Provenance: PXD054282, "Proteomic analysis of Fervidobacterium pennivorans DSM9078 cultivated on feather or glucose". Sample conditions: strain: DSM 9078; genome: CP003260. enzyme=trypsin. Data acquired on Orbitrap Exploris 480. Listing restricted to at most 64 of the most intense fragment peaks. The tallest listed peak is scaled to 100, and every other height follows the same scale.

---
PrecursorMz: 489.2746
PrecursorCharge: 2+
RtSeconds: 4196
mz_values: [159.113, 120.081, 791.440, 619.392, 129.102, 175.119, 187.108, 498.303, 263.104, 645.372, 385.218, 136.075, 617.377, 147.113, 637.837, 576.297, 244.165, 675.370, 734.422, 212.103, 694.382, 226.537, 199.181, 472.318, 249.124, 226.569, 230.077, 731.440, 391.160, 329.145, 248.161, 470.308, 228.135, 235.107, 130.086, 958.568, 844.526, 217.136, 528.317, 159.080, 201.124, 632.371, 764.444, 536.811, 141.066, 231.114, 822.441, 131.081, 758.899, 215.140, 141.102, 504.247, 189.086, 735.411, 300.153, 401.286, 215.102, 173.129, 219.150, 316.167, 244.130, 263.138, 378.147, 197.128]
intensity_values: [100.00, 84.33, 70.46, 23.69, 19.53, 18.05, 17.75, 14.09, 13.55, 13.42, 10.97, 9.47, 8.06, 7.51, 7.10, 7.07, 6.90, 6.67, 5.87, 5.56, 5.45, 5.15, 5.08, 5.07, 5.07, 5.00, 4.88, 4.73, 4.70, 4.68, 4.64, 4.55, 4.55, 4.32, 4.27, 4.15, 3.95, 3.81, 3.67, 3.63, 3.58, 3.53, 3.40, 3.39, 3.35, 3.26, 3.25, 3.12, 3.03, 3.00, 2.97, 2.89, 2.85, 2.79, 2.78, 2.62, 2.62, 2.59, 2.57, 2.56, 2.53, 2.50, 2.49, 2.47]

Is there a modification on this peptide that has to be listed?
No, none.

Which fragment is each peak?
m/z 159.113: a2
m/z 120.081: imm. F
m/z 791.440: y7
m/z 619.392: y5
m/z 175.119: y1
m/z 187.108: b2
m/z 263.104: int(DF)
m/z 734.422: y6
m/z 472.318: y4
m/z 391.160: int(GDFA)
m/z 235.107: int(DF-CO)
m/z 401.286: y3
m/z 244.130: b3

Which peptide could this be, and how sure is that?
1. SVGDFALLR - 99%

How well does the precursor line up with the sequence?
Since the calculated m/z is 489.2744, the error works out to +0.5 ppm.

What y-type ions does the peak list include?
y1, y3, y4, y5, y6 and y7.

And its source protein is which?
Glutamate--tRNA ligase (gltX, H9UAR2), residues 184 to 192.